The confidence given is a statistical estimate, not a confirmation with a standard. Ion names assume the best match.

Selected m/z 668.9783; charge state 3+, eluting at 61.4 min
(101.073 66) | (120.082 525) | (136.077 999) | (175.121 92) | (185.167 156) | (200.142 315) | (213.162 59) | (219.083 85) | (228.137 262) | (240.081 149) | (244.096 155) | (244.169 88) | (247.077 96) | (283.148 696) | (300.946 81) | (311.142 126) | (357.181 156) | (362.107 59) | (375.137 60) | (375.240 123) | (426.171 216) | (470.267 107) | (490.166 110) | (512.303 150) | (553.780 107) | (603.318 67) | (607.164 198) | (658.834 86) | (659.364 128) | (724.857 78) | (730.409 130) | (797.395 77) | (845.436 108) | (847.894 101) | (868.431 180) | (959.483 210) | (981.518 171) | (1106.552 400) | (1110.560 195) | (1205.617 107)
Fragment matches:
m/z 175.121: y1
m/z 375.240: y3
m/z 512.303: y4
m/z 659.364: y5
m/z 730.409: y6
m/z 845.436: y7
m/z 959.483: y8
m/z 1106.552: y9
m/z 553.780: y9 2+
m/z 1205.617: y10
m/z 603.318: y10 2+
m/z 724.857: y12 2+
m/z 847.894: y14 2+
m/z 311.142: b2
m/z 426.171: b3
m/z 658.834: y11-NH3 2+
m/z 283.148: a2
m/z 219.083: internal-DM-CO
m/z 244.096: internal-DQ
m/z 247.077: internal-DM
m/z 362.107: internal-DMD
m/z 375.137: internal-MDQ
m/z 490.166: internal-DMDQ
m/z 101.073: imm(Q)
m/z 120.082: imm(F)
m/z 136.077: imm(Y)
Assignment: YFDMDQVFNDAFHTVR, probability 99%
Modified residues: none
Elemental formula: C91H125N23O27S
Explained intensity: 70%
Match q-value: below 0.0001
Probable second peptide in the scan: NLEIAESFWTK, charge 2, m/z 669.35; its peaks: b2 228.137, b3 357.181, b4 470.267, y6 797.395, y7 868.431, y8 981.518, y9 1110.560

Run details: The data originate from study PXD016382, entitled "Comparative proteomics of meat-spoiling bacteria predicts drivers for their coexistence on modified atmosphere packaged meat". The sample: material: bacterial cells; medium: meat simulation medium; time: exponential growth phase. Digested with trypsin. The mass spectrometer used was Q Exactive HF-X, with HCD as the fragmentation method.